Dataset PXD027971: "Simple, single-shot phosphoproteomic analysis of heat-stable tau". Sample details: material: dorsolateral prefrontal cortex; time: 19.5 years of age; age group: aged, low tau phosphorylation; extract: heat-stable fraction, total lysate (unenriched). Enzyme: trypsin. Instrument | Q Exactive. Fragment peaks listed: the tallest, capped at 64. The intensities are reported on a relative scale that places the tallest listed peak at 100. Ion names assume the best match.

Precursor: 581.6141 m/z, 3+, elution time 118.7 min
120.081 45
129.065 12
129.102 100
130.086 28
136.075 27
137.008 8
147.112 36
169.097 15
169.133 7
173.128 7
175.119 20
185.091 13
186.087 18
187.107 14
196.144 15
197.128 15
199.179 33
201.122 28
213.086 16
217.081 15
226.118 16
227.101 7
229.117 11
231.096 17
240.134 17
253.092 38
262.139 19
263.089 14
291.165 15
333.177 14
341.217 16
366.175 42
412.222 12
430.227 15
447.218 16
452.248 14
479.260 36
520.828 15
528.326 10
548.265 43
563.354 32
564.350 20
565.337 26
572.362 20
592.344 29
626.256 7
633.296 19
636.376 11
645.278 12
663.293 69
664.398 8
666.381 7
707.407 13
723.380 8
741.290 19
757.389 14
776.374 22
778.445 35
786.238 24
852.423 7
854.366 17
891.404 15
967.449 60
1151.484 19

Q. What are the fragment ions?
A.
147.112 → y(1)
262.139 → y(2)
333.177 → y(3)
447.218 → y(4)
548.265 → y(5)
663.293 → y(6)
776.374 → y(7)
891.404 → y(8)
1151.484 → y(10)
479.260 → b(4)
240.134 → b(4)(2+)
592.344 → b(5)
723.380 → b(6)
852.423 → b(7)
967.449 → b(8)
129.102 → y(1)-18
130.086 → y(1)-17
645.278 → y(6)-18
199.179 → a(2)
564.350 → a(5)
366.175 → int(IDH)

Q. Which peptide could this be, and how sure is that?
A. IIDHIMEDLDTNADK, probability 99%

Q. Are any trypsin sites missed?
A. It has none.

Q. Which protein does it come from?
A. Protein S100 (S100A9, F7F8G8, Macaca mulatta), residues 58 to 72.

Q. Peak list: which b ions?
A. b4, b5, b6, b7 and b8.